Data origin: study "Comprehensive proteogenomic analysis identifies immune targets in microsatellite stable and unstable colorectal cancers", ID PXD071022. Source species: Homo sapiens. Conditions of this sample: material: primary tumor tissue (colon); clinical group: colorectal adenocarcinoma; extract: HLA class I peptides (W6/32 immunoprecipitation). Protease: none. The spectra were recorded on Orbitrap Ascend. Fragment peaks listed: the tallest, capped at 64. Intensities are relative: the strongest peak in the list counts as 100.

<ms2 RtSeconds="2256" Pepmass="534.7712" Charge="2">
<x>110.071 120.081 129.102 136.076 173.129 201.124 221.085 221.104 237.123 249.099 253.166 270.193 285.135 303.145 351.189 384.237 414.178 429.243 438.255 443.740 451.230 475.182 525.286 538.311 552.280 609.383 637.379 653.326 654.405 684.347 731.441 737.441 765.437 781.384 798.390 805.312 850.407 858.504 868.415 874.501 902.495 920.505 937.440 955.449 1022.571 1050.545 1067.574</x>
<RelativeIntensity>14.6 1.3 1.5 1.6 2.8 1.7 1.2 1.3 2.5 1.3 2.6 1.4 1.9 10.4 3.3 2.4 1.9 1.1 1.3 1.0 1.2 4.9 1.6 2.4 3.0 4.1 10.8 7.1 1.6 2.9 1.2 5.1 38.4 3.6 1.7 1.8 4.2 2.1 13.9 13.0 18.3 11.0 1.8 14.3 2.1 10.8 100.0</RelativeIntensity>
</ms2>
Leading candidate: ISSQTTERF (prob. 0.99)
Modified residues: none | Molecular formula: C45H73N13O17 | Calculated mass: 1067.5247 Da | Precursor error: +2.9 ppm | Intensity explained: 16% | Cleavages seen: 6 of 8 | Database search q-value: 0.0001 | Precursor neutral mass: 1067.528 Da
Fragment ions: 451.230 y3, 552.280 y4, 653.326 y5, 781.384 y6, 868.415 y7, 955.449 y8, 201.124 b2, 850.407 y7-H2O, 937.440 y8-H2O, 173.129 a2, 120.081 imm(F)
Apparently also in the isolation window: IRNPGVQHF (2+), giving 270.193 b2, 303.145 y2, 384.237 b3, 538.311 b5, 637.379 b6, 684.347 y6, 765.437 b7, 798.390 y7, 902.495 b8